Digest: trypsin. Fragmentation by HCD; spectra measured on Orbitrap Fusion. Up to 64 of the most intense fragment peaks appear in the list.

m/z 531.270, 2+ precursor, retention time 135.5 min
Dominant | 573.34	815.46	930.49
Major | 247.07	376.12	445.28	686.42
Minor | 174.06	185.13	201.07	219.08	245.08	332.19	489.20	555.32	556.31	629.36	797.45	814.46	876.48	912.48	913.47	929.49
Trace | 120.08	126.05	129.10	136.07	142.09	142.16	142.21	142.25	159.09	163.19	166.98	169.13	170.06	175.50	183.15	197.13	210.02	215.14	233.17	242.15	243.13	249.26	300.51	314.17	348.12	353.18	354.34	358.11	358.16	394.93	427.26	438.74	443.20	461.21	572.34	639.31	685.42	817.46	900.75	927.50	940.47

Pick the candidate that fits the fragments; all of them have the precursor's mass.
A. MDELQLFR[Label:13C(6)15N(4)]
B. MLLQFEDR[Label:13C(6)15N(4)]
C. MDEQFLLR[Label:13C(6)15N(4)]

MDELQLFR[Label:13C(6)15N(4)], choice A. Compare the matched b and y ions: 10 for A, 2 for B and 6 for C.

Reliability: 0.99
Peak assignments: 120.08 is immonium F, 185.13 is y1, 215.14 is EL-CO internal, 219.08 is a2, 242.15 is LQ internal, 243.13 is EL internal, 245.08 is DE internal, 247.07 is b2, 332.19 is y2, 348.12 is a3, 358.11 is b3-H2O, 358.16 is DEL internal, 376.12 is b3, 445.28 is y3, 489.20 is b4, 555.32 is y4-H2O, 556.31 is y4-NH3, 573.34 is y4, 686.42 is y5, 797.45 is y6-H2O, 815.46 is y6, 912.48 is y7-H2O, 913.47 is y7-NH3, 930.49 is y7